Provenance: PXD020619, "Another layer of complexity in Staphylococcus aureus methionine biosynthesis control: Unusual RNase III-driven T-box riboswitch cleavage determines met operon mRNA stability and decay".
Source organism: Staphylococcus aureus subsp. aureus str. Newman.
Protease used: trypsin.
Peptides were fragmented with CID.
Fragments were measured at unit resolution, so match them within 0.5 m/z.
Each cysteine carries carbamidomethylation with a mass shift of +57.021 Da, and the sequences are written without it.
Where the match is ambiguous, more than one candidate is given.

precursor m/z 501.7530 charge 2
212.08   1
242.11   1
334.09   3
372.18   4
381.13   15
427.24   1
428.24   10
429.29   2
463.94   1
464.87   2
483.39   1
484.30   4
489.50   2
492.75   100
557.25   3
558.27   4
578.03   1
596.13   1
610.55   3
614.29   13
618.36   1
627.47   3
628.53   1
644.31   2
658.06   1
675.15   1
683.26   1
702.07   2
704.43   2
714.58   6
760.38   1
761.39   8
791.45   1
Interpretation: QLFGESEGK(+8) [very strong]
PTMs: a heavy SILAC label on K9 | Theoretical neutral mass: 1001.4909 Da | Explained intensity: 77% | Backbone bonds with an ion: 3 of 8 | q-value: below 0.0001 | Protein's organism: Staphylococcus aureus | Observed mass: 1001.491 Da
Fragment matches: {"492.75": "precursor-H2O++", "381.13": "y(7)++", "614.29": "y(6)", "428.24": "y(4)", "761.39": "y(7)", "372.18": "b(3)-NH3", "558.27": "b(5)-NH3", "644.31": "b(6)-H2O"}